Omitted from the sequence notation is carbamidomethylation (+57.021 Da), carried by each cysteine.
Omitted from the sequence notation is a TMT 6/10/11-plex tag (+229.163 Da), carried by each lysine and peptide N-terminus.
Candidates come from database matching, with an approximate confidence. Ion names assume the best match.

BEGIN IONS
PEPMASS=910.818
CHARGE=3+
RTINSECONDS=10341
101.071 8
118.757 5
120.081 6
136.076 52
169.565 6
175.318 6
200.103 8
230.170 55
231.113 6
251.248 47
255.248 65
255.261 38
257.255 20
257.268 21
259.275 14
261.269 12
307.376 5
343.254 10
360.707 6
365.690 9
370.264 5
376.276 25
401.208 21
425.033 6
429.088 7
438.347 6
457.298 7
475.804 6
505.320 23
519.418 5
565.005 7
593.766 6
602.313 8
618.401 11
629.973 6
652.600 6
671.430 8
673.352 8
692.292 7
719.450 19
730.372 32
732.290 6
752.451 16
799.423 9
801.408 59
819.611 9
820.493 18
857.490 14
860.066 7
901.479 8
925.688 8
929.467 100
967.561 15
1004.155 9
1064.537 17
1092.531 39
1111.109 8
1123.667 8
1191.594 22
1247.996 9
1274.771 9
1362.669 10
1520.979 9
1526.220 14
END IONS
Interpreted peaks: 376.28 is y(1); 505.32 is y(2); 618.40 is y(3); 719.45 is y(4); 820.49 is y(5); 967.56 is y(6); 602.31 is b(3); 673.35 is b(4); 730.37 is b(5); 801.41 is b(6); 929.47 is b(7); 1092.53 is b(8); 1191.59 is b(9); 1064.54 is a(8); 200.10 is internal AQ; 101.07 is Q immonium; 120.08 is F immonium; 136.08 is Y immonium; 230.17 is cleaved tag
Suggested sequence: WGEAGAQYVVESTGVFTTIEK - near certain, 99%
Monoisotopic mass: 2729.4318 Da | Bonds covered: 13 of 20 | Protein: Glyceraldehyde-3-phosphate dehydrogenase (A0A3Q2G876) | Position in protein: 85-105 | Taxon: Cyprinodon variegatus | Observed mass: 2729.432 Da

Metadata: The sample material stems from Cyprinodon variegatus. The sample was digested using trypsin. Spectrometer: LTQ Orbitrap Elite.